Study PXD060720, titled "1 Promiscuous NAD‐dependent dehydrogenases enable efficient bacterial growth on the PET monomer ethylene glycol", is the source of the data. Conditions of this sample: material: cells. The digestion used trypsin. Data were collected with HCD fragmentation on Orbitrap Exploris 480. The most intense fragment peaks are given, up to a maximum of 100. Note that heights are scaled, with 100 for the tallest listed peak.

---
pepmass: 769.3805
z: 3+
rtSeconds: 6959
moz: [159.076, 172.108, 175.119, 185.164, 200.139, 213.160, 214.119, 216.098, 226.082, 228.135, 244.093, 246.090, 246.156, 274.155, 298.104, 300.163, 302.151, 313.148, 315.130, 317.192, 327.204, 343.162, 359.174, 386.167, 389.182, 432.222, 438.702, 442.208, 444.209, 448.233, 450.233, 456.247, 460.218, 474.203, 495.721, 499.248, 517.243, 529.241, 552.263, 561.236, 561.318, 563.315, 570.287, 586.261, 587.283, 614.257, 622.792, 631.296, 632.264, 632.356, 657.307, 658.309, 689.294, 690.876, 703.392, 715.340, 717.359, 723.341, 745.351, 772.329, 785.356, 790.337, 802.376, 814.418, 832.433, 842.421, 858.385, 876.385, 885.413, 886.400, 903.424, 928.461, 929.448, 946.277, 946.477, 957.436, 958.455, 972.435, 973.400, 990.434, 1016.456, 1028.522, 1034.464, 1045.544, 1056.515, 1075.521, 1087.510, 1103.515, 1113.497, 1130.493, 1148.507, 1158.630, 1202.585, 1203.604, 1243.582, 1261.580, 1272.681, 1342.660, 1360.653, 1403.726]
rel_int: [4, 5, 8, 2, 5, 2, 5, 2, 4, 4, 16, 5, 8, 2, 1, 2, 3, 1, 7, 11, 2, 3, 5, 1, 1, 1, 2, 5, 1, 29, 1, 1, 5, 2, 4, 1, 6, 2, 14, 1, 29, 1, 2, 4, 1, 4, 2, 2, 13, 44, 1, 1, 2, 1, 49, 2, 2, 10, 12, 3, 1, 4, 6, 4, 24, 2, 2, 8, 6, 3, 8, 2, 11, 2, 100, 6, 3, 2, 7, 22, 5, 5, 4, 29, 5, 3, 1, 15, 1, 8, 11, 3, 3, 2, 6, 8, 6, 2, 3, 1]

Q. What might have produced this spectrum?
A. GTPGFSGADLMNLVNEAALMAAR
Confidence in the match: 99%

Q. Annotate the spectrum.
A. b2 = 159.08 | y1 = 175.12 | int(LV-28) = 185.16 | int(LV) = 213.16 | int(VN) = 214.12 | int(SGA) = 216.10 | int(NE-18) = 226.08 | a3 = 228.14 | int(NE) = 244.09 | int(MN) = 246.09 | y2 = 246.16 | y3-17 = 300.16 | int(PGF) = 302.15 | b4 = 313.15 | int(NEA) = 315.13 | y3 = 317.19 | int(NLV) = 327.20 | int(VNE) = 343.16 | int(LMN) = 359.17 | int(NEAA) = 386.17 | int(PGFS) = 389.18 | a5 = 432.22 | b5-18 = 442.21 | y4 = 448.23 | int(LVNE) = 456.25 | b5 = 460.22 | int(DLMN) = 474.20 | int(PGFSGA) = 517.24 | b6-18 = 529.24 | y5 = 561.32 | b7-18 = 586.26 | y6 = 632.36 | y7 = 703.39 | b9-18 = 772.33 | b9 = 790.34 | y8-18 = 814.42 | y8 = 832.43 | b10-18 = 885.41 | b10 = 903.42 | y9-18 = 928.46 | y9-17 = 929.45 | y9 = 946.48 | b11-18 = 1016.46 | y10-17 = 1028.52 | b11 = 1034.46 | y10 = 1045.54 | b12-18 = 1130.49 | b12 = 1148.51 | y11 = 1158.63 | b13-18 = 1243.58 | b13 = 1261.58 | y12 = 1272.68 | b14 = 1360.65 | y13 = 1403.73

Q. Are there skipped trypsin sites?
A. None were missed.

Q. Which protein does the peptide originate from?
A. ATP-dependent zinc metalloprotease FtsH (ftsH, A1AZV8), residues 354 to 376.

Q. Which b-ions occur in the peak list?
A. b2, b4, b5, b9, b10, b11, b12, b13 and b14.